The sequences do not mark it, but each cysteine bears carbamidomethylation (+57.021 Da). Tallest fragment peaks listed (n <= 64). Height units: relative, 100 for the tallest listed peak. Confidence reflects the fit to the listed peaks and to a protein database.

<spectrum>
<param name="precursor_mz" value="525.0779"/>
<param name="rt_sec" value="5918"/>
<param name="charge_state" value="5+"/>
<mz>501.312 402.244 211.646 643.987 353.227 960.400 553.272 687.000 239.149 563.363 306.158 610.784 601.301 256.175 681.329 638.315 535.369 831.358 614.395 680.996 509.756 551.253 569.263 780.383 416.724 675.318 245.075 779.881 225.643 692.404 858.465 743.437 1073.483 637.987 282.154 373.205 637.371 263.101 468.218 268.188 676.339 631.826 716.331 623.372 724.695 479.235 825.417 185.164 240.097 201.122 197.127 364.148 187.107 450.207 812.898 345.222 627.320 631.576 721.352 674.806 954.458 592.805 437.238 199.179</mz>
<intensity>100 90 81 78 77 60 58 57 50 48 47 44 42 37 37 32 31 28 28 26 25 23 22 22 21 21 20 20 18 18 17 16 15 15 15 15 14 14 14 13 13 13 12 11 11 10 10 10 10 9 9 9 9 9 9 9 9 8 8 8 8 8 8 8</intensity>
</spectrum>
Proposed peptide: VRPPLEQSRPLQDSADRLQEMR - 99%
PTMs: none | Calculated mass: 2620.3504 Da | Intensity explained: 46% | Protein: Periplakin (PPL, A0A671V0I1) | Residues: 529-550 | Protein's organism: Sparus aurata
Fragment ions: b4++ at 225.643 | b2-NH3 at 239.149 | b2 at 256.175 | y2 at 306.158 | b3 at 353.227 | y6++ at 416.724 | internal PPLE at 437.238 | y11+++ at 450.207 | y8++ at 509.756 | a5 at 535.369 | y9++ at 553.272 | b5 at 563.363 | y15+++ at 601.301 | y10++ at 610.784 | b11++ at 637.371 | y16+++ at 643.987 | y5 at 676.339 | y17+++ at 687.000 | b6 at 692.404 | y18+++ at 724.695 | y13++ at 779.881 | y13++ iso1 at 780.383

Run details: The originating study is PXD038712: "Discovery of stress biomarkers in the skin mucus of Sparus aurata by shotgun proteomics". Biological source: Sparus aurata. Recorded for this sample: material: skin mucus; treatment: hypoxia. Protease: trypsin. Data acquired on Q Exactive.